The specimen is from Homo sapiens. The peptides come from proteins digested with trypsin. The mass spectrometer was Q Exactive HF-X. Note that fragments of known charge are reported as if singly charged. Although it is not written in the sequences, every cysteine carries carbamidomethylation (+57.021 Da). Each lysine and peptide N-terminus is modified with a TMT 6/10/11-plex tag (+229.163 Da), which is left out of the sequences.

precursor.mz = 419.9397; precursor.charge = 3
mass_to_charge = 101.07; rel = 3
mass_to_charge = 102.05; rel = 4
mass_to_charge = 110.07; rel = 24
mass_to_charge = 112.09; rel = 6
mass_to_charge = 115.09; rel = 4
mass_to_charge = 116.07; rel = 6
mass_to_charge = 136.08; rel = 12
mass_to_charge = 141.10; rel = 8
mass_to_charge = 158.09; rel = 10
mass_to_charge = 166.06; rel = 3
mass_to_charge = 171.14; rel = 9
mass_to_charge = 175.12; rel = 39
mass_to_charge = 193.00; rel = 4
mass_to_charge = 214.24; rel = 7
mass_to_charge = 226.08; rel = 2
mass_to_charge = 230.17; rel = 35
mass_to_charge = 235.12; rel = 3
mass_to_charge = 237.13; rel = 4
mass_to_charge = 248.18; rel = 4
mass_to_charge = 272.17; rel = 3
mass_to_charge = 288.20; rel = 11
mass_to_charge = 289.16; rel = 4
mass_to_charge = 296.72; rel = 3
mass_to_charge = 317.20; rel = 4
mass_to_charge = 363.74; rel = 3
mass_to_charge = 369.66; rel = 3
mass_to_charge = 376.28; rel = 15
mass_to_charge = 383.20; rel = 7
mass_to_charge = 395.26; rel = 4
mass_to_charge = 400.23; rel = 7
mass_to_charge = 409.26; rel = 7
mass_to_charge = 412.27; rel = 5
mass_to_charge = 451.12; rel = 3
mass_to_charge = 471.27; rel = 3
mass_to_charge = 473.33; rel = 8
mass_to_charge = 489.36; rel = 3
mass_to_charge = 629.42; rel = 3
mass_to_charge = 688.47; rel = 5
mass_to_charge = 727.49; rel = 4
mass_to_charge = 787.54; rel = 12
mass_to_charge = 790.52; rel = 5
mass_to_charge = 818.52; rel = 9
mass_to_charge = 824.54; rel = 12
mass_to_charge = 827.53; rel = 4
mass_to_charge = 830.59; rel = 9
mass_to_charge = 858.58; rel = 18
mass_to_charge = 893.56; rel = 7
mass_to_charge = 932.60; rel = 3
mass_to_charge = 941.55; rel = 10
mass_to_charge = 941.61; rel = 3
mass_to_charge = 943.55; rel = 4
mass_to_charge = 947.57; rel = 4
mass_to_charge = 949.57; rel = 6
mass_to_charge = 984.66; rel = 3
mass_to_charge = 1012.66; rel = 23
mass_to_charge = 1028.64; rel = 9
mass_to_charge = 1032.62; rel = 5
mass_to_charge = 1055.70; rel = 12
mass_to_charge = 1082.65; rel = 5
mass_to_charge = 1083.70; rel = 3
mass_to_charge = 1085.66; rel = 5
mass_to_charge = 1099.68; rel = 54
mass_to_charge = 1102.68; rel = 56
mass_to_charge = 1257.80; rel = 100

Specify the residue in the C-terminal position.
The residue is arginine (R).

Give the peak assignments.
175.12 y1+ +R | 400.23 y4+ +PGA | 471.27 y5+ +A | 941.61 y7+ +LK | 317.20 b1+ +S | 787.54 b3+ +LK | 858.58 b4+ +A | 1012.66 b6+ +PG | 1083.70 b7+ +A | 158.09 y1-NH3+ | 383.20 y4-NH3+ | 412.27 b2-H2O+ | 830.59 a4+ | 984.66 a6+ | 1055.70 a7+ | 1257.80 precursor+ | 112.09 Imm-R-NH3 | 230.17 tag ion

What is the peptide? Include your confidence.
SLKAPGAR
Confidence in the match: 0.95